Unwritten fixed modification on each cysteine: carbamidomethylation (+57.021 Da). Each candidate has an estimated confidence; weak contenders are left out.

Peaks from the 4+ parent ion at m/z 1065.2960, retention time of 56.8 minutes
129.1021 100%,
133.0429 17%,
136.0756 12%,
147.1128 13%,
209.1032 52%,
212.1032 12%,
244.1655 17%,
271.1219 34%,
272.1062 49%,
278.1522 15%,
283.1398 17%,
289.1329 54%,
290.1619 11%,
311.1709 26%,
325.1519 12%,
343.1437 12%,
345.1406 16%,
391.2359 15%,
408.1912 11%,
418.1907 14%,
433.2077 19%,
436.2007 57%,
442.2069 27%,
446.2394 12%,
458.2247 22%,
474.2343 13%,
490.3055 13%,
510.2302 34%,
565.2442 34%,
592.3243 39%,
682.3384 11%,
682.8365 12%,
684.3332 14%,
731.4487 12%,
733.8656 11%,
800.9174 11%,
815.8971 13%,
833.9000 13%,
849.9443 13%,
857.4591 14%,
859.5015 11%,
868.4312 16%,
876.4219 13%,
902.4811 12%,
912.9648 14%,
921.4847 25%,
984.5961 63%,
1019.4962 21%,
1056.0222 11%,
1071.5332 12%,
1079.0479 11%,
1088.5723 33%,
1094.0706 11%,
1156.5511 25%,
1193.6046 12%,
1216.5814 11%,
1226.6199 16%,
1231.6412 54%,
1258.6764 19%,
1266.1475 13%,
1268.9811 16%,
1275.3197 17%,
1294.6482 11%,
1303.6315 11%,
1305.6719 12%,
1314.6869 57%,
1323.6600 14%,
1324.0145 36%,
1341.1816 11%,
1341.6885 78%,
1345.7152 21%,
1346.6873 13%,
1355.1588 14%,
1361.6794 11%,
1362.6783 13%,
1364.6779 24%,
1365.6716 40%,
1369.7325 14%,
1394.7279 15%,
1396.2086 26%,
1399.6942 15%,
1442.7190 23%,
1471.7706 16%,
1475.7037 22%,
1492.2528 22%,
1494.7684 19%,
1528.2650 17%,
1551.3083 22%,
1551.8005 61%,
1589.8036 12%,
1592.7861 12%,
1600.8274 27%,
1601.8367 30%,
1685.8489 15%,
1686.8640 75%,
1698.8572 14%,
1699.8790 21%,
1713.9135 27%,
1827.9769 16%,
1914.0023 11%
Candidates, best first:
  CKFEPPLFHPNVYPSGTVCLSILEEDKDWRPAITIK with an M+1 precursor (prob. 90%)
Formula: C195H298N48O55S2
Calculated monoisotopic mass: 4256.1439 Da
Share of listed intensity explained: 45%
Bonds covered: 16 of 35
Observed mass: 4257.155 Da (M+1 peak)
Residues whose order the peaks leave open: C1-K2, P5-F8, P10-N11, S15-V18, C19-L20, S21-I22, E25-D28, W29-I35
Explained peaks: 129.1021 -> y1-H2O; 133.0429 -> a1; 136.0756 -> immonium Y; 147.1128 -> y1; 271.1219 -> b2-H2O; 272.1062 -> b2-NH3; 289.1329 -> b2; 311.1709 -> PNV internal; 418.1907 -> b3-H2O; 436.2007 -> b3; 474.2343 -> PNVY internal; 565.2442 -> b4; 592.3243 -> PPLFH internal; 684.3332 -> b11²⁺; 733.8656 -> b12²⁺; 800.9174 -> y13²⁺; 857.4591 -> y14²⁺; 984.5961 -> y8; 1019.4962 -> b8; 1094.0706 -> y18²⁺; 1156.5511 -> b9; 1231.6412 -> y32³⁺; 1266.1475 -> y22²⁺; 1305.6719 -> y23-H2O²⁺; 1314.6869 -> y23²⁺; 1323.6600 -> y34³⁺; 1396.2086 -> y24²⁺; 1471.7706 -> y12; 1551.3083 -> y27²⁺; 1551.8005 -> y27²⁺ 13C; 1600.8274 -> y13; 1601.8367 -> y13 13C; 1713.9135 -> y14; 1914.0023 -> y16

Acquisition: This one is from Homo sapiens. Enzyme used for proteolysis: trypsin. Fragmentation: HCD.